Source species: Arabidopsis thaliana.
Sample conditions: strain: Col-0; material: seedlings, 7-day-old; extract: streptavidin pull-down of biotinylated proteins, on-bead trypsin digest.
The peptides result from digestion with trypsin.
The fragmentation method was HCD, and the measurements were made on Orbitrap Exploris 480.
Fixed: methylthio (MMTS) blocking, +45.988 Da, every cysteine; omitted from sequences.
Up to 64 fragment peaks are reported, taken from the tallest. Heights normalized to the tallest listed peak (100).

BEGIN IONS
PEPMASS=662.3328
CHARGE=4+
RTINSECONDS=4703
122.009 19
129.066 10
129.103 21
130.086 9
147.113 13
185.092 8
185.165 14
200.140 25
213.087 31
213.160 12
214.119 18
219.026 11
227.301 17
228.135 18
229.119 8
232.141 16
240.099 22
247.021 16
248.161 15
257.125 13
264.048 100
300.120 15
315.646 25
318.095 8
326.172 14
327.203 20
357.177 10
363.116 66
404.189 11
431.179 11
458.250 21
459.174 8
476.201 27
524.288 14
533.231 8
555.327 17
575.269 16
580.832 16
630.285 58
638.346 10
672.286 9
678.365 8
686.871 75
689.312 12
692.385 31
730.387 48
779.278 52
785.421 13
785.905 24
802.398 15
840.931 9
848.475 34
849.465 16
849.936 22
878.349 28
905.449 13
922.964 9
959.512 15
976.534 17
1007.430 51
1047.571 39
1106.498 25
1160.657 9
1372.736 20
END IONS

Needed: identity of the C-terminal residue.
Lysine (K)

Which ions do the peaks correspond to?
147.113 y1, 248.161 y2, 555.327 y5, 692.385 y6, 848.475 y8, 976.534 y9, 1047.571 y10, 524.288 y10++, 1160.657 y11, 580.832 y11++, 638.346 y12++, 1372.736 y13, 686.871 y13++, 458.250 y13+++, 730.387 y14++, 922.964 y17++, 264.048 b2, 363.116 b3, 476.201 b4, 575.269 b5, 689.312 b6, 802.398 b7, 129.103 y1-H2O, 130.086 y1-NH3, 959.512 y9-NH3, 785.905 y15-NH3++, 849.936 y16-NH3++, 247.021 b2-NH3, 459.174 b4-NH3, 672.286 b6-NH3, 122.009 a1, 185.092 internal-SP, 185.165 internal-VL-CO, 200.140 internal-NI-CO, 213.087 internal-PD, 213.160 internal-VL, 214.119 internal-NV, 228.135 internal-NI, 229.119 internal-DI, 257.125 internal-QQ, 300.120 internal-SPD, 326.172 internal-PDI, 327.203 internal-NVL, 357.177 internal-NIE

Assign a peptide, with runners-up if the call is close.
CNVLVNIEQQSPDIAQGVHGHLTK, probability 0.99

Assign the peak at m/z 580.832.
m/z 580.832: y11++, the last 11 residues (IAQGVHGHLTK), charge 2+.